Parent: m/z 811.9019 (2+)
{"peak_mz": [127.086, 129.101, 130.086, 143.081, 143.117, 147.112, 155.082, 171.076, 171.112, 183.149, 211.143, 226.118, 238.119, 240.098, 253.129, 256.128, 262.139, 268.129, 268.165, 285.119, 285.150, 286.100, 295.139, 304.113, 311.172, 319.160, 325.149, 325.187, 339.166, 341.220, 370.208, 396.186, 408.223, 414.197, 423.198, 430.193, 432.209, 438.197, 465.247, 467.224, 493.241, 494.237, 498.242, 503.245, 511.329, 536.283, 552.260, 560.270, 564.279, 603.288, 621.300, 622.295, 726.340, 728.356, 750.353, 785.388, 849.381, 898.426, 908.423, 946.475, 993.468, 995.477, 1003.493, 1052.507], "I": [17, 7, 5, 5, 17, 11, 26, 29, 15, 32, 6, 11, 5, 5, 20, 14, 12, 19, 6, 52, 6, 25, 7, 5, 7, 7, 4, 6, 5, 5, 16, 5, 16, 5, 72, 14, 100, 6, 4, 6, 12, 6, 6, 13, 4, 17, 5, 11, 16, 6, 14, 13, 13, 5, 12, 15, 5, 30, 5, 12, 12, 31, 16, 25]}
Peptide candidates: {"GLTGP[+15.9949]IGP[+15.9949]P[+15.9949]GPAGAP[+15.9949]GDK": "65%"}
Observed mass: 1621.789 Da
Marked peaks: y4 = 432.209, y10 = 898.426, P[+15.9949]GP internal = 268.129, a2 = 143.117, b2 = 171.112, y5 = 503.245, y11-H2O = 993.468, y2 = 262.139, y1 = 147.112, GPA internal = 226.118, y6 = 560.270, y3 = 319.160, y1-H2O = 129.101, b4-H2O = 311.172, P[+15.9949]GPAGA internal = 467.224, y4-H2O = 414.197, y1-NH3 = 130.086, y8 = 728.356, P[+15.9949]GPAG internal = 396.186, P[+15.9949]GPA internal = 339.166

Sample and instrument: The sample comes from Homo sapiens. Recorded for this sample: material: skin, inner arm (sun-protected); extract: insoluble ECM fraction (CNBr digest). Peptides were produced with trypsin as the protease. Acquired on LTQ Orbitrap Velos.